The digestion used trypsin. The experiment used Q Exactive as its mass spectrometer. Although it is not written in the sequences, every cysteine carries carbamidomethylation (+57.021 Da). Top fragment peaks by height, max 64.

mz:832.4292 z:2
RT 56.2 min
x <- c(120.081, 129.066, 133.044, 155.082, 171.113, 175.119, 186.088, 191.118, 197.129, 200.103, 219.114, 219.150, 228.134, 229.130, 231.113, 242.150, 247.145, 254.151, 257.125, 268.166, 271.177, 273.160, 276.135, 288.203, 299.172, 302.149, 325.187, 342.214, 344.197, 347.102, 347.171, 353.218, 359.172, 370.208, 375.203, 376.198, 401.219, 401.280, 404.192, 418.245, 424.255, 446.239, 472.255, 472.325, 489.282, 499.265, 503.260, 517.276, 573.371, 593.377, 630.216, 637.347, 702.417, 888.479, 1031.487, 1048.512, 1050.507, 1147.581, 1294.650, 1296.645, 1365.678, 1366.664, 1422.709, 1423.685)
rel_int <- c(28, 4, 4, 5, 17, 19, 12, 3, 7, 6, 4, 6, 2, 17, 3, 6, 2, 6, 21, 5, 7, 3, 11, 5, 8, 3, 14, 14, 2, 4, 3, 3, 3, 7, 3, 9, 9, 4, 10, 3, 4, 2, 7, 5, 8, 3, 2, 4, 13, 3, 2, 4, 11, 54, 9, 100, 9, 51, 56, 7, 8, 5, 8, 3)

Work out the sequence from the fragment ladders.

Converting the precursor at m/z 832.4292 (2+) to neutral mass gives 1662.844 Da.

The y ladder begins at 19.018 (water plus a proton) and is read from the C-terminus:
y1 175.119: +156.101 = R
y2 288.203: +113.084 = L/I
y4 472.325: +184.122 = a gap that fits A + L/I (order open)
y5 573.371: +101.046 = T
y6 702.417: +129.046 = E
y? 888.479: +186.062 = a gap that fits W, or A + D, or E + G (order open)
y? 1048.512: +160.033 = C(+57.02)
y? 1147.581: +99.069 = V
y? 1294.650: +147.069 = F
y? 1365.678: +71.028 = A
y? 1422.709: +57.031 = G
From the last y ion to the whole peptide (MH+): 241.14 = a gap that fits L/I + Q (order open)

From the N-terminus, the b series, with one proton (1.007) as its origin:
b2 171.113: +170.106 = a gap that fits A + V, or G + L/I (order open)
b3 242.150: +71.037 = A
b4 299.172: +57.022 = G
b5 370.208: +71.036 = A
b6 517.276: +147.068 = F

Together the steps give [170.106 Da]AGAFVC[186.062 Da]ET[184.122 Da]LR, with each open stretch written as its mass. Read L as L or I.

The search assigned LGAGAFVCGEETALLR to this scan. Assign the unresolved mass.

170.106 Da is LG, whose residues add up to 170.106.
186.062 Da is GE, whose residues add up to 186.064.
184.122 Da is AL, whose residues add up to 184.121.
The whole peptide comes to 1662.840 Da, against 1662.844 measured.

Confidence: secure, 99%
Peaks accounted for:
y9	1048.512
y11	1294.650
y8	888.479
y10	1147.581
imm(F)	120.081
int. GAGA	257.125
y1	175.119
b2	171.113
a5	342.214
y5	573.371
int. GAG	186.088
int. GAF	276.135
y6	702.417
y9-17	1031.487
y12	1365.678
a6	489.282
b4	299.172
y13	1422.709
b5	370.208
y2-17	271.177
int. FV-28	219.150
b3	242.150
int. AGA	200.103
y2	288.203
y4	472.325
int. CGE	347.102
int. GA	129.066
imm(C(cam))	133.044
b6	517.276
int. AF	219.114
b6-18	499.265
int. AGAF	347.171
int. AF-28	191.118
int. GAFV	375.203
int. FV	247.145